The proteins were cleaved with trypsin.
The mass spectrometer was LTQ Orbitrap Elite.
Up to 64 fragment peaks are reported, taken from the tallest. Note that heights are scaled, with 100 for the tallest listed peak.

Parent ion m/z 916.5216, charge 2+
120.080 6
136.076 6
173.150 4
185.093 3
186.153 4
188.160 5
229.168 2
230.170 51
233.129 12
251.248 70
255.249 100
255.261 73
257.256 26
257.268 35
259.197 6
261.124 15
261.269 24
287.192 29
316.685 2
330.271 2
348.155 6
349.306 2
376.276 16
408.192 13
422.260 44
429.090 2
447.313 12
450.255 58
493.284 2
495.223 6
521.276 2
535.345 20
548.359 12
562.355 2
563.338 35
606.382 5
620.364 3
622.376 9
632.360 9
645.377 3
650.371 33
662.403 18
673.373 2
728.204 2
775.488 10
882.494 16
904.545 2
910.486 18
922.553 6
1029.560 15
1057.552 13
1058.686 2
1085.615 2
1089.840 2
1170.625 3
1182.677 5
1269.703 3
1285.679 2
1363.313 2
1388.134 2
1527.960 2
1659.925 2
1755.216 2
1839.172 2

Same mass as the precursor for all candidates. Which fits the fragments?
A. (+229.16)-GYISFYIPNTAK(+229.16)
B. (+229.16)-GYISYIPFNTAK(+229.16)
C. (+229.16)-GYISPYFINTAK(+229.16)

C; (+229.16)-GYISPYFINTAK(+229.16). The number of matched b and y ions is 11 for A, 11 for B and 15 for C.

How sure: confident
Peak labels:
mz,ion
120.080,immonium F
136.076,immonium Y
185.093,int. SP
230.170,cleaved tag
233.129,int. PY-28
259.197,a1
261.124,int. PY
287.192,b1
348.155,int. SPY
376.276,y1
408.192,int. PYF
422.260,a2
447.313,y2
450.255,b2
495.223,int. SPYF
521.276,int. PYFI
535.345,a3
548.359,y3
563.338,b3
622.376,a4
632.360,b4-18
645.377,y4-17
650.371,b4
662.403,y4
775.488,y5
882.494,a6
904.545,y6-18
910.486,b6
922.553,y6
1029.560,a7
1057.552,b7
1085.615,y7
1182.677,y8
1269.703,y9